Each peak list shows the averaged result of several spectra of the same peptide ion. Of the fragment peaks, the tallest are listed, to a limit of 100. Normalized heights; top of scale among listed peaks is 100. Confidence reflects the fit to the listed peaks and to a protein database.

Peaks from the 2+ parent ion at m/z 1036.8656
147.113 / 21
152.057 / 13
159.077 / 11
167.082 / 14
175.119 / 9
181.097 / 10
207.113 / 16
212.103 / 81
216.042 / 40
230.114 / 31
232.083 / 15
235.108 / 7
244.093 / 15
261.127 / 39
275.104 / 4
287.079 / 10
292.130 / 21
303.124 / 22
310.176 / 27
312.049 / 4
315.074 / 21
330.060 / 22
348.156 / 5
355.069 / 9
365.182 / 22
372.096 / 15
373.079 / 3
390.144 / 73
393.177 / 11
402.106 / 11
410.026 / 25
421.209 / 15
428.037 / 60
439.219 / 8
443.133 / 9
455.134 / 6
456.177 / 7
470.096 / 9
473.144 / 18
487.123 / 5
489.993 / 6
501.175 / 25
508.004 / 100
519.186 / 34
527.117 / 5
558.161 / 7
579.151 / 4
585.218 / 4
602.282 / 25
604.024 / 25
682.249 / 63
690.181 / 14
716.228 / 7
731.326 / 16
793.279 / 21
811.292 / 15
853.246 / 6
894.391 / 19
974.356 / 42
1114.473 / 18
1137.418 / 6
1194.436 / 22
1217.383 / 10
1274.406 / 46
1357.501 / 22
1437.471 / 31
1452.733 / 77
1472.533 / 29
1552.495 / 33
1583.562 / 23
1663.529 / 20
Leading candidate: ASAY[Phospho]QDYGYYEYEY[Phospho]K - 60%; or ASAY[Phospho]QDYGYYEY[Phospho]EYK - 30%
Protein: Tyrosine-protein kinase wzc (wzc, P76387); Location: 702-716; Organism: Escherichia coli
Matched peaks (top candidate):
147.113	y1
159.077	b2
212.103	b3-H2O
216.042	immonium Y(ph)
230.114	b3
390.144	y2
402.106	internal SAY[Phospho]
443.133	internal AY[Phospho]Q
455.134	b4-H2O
456.177	internal YYE
473.144	b4
487.123	internal Y[Phospho]QD
501.175	y3-H2O
519.186	y3
558.161	internal AY[Phospho]QD
585.218	internal YEYE
682.249	y4
716.228	b6
793.279	y5-H2O
811.292	y5
974.356	y6
1137.418	y7
1194.436	y8
1357.501	y9
1472.533	y10
1583.562	y11-NH3

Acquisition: Material from Escherichia coli was analysed. The technique used to fragment the peptides was HCD.